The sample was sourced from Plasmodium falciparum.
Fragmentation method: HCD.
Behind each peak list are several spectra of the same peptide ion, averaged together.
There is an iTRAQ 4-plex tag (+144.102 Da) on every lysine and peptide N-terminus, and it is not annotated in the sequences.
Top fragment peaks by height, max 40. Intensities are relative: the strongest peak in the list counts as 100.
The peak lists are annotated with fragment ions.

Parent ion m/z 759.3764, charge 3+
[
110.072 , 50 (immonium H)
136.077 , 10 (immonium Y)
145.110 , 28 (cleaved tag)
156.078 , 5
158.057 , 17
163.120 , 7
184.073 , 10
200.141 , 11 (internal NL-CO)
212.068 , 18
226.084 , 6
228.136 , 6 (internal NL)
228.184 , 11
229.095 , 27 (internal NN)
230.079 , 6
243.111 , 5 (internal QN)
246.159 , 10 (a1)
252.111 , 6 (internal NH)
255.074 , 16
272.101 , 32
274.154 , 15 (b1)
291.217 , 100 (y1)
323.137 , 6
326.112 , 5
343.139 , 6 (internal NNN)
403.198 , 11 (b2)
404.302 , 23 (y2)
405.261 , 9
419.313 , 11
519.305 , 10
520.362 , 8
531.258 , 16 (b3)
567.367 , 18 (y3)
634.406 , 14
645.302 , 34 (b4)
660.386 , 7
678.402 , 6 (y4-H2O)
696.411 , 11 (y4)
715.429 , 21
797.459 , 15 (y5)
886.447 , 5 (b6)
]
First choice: EEQNLQNNNNHTEYLK
How sure: firm, 99%
Alternative assignments: none in contention
Theoretical neutral mass: 2275.1073 Da | Order not fixed by the main ion series: L5-Q6, N7-H11